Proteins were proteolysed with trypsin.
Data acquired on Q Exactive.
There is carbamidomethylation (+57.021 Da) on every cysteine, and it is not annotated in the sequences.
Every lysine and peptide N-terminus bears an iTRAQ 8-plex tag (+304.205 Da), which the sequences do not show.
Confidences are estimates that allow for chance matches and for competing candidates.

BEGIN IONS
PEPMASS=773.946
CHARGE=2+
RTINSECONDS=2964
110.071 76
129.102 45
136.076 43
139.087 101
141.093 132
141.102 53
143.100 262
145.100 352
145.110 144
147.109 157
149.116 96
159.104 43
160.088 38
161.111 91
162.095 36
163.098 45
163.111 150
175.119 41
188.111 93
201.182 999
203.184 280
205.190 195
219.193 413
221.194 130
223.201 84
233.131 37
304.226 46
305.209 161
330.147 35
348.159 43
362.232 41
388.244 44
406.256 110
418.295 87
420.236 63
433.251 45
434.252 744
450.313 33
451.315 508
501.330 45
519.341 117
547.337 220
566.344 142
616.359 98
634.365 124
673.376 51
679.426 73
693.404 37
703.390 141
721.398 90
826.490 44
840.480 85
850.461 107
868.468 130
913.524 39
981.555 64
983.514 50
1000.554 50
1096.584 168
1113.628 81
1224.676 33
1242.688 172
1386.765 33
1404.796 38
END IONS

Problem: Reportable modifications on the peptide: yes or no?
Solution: No.

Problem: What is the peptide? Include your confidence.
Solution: ELSSFIDK
Chance of being right: 99%

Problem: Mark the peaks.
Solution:
| m/z | ion |
|---|---|
| 305.209 | tag ion |
| 406.256 | a1 |
| 434.252 | b1 |
| 451.315 | y1 |
| 519.341 | a2 |
| 547.337 | b2 |
| 566.344 | y2 |
| 616.359 | b3-H2O |
| 634.365 | b3 |
| 679.426 | y3 |
| 693.404 | a4 |
| 703.390 | b4-H2O |
| 721.398 | b4 |
| 826.490 | y4 |
| 850.461 | b5-H2O |
| 868.468 | b5 |
| 913.524 | y5 |
| 981.555 | b6 |
| 1000.554 | y6 |
| 1096.584 | b7 |
| 1113.628 | y7 |

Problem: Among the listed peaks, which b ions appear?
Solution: b1, b2, b3, b4, b5, b6 and b7.

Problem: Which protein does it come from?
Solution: Vitamin D-binding protein (GC, P02774), residues 395 to 402.